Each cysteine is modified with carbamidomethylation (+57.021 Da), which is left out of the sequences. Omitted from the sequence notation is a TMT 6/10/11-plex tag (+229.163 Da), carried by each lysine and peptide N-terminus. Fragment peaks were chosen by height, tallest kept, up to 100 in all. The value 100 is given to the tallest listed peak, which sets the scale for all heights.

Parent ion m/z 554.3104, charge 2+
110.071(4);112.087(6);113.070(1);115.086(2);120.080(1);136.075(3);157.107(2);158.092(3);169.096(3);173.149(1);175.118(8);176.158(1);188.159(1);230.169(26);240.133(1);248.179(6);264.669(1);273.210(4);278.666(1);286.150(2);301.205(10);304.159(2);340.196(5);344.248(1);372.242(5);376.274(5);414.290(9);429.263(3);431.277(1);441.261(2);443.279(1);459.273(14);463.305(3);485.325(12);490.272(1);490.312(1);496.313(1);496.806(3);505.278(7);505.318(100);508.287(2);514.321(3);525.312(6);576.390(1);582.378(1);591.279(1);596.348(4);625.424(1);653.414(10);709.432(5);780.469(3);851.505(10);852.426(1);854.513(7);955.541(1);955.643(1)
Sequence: ALAPALS[Phospho]R
Estimated confidence: 99%
Calculated mass: 1106.6052 Da; Mass error: +0.9 ppm; Explained intensity: 65%; Cleavages seen: 6 of 7; Species: Chlamydomonas reinhardtii; Neutral mass: 1106.606 Da
Marked peaks:
imm R-NH3	112.087
y1-H2O	157.107
y1-NH3	158.092
int. AP	169.096
y1	175.118
intact tag	230.169
int. APA	240.133
a1	273.210
b1	301.205
b2	414.290
b3	485.325
precursor-H3PO4++	505.318
y5-H3PO4	525.312
b4	582.378
y6-H3PO4	596.348
a5	625.424
b5	653.414
y7-H3PO4	709.432

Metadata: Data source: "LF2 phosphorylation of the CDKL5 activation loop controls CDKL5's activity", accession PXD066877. Derived from Chlamydomonas reinhardtii. Recorded for this sample: method: TMT 6-plex, Q Exactive Plus. The digest was prepared with trypsin. The spectra were recorded with HCD fragmentation.